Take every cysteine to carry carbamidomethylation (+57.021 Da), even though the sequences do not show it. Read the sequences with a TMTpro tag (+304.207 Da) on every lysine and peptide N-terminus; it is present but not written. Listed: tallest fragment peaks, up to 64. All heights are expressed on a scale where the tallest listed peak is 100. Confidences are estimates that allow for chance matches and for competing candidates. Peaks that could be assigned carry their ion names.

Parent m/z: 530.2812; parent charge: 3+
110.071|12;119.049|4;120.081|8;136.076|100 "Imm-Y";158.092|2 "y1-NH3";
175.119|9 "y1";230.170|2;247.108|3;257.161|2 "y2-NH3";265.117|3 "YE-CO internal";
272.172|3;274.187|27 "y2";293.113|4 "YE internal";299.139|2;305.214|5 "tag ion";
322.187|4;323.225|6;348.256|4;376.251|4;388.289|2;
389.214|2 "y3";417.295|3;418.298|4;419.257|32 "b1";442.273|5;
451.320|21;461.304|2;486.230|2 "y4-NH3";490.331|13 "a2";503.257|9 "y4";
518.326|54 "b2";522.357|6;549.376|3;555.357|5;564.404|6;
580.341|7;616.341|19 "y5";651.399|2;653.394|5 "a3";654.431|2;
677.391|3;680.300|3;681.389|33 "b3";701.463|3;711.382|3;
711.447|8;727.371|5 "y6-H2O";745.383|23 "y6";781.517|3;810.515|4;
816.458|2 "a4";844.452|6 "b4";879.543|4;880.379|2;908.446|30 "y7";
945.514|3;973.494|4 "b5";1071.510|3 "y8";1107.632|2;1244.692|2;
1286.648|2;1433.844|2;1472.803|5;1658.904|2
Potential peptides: {"NVYYELNDVR": 0.99}
PTMs: only the fixed ones
Chemical formula: C65[13C]7H110N16[15N]2O22
Monoisotopic mass: 1587.8218 Da
Bond coverage: 9 of 9
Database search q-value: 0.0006
Measured neutral mass: 1587.822 Da

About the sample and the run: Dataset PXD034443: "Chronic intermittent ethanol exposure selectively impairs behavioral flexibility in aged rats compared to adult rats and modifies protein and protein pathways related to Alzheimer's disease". Sample: Rattus norvegicus. Conditions of this sample: material: hippocampus; time: aged (70 weeks old at start); tmt mix: ethanol gavage and water gavage rats; fraction: 19. Digested with trypsin. The instrument used was Q Exactive HF.